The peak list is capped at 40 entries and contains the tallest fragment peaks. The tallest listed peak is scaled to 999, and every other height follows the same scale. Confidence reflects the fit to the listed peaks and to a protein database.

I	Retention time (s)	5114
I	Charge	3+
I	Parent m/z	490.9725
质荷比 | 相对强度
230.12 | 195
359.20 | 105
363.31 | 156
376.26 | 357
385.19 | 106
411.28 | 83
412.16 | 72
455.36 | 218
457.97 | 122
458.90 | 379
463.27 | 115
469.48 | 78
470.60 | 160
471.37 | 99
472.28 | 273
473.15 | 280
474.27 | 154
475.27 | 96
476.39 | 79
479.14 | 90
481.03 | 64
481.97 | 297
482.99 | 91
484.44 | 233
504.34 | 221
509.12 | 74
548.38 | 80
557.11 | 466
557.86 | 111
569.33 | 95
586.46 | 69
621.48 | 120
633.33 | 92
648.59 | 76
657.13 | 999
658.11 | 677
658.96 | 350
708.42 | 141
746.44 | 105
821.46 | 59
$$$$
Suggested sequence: (tmt)-ELPRLEQK(tmt) (secure, 99%)
Chemical formula: C60[13C]8H117N15[15N]2O18; Share of listed intensity explained: 30%; Protein: Collagen alpha-3(VI) chain (Col6a3, E9PWQ3); Taxon: Mus musculus; Neutral mass: 1469.896 Da; Order not fixed by the main ion series: none
Assigned peaks: b1 (359.20), b4^2 (363.31), y1 (376.26), b2 (472.28), b6^2 (484.44), y2 (504.34), y7^2 (557.11), b3 (569.33), y3 (633.33), b4-NH3 (708.42), y4 (746.44), b5-NH3 (821.46)

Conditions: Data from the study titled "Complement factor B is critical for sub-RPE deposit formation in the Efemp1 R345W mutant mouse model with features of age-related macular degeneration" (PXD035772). Organism: Mus musculus. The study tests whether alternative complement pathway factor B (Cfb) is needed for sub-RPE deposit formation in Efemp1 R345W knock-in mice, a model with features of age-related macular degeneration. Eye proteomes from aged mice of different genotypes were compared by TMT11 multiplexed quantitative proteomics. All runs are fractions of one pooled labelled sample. Cleaved with trypsin. Recorded with CID fragmentation (instrument: Orbitrap Fusion Lumos). Fragment m/z values are accurate only to about 0.5.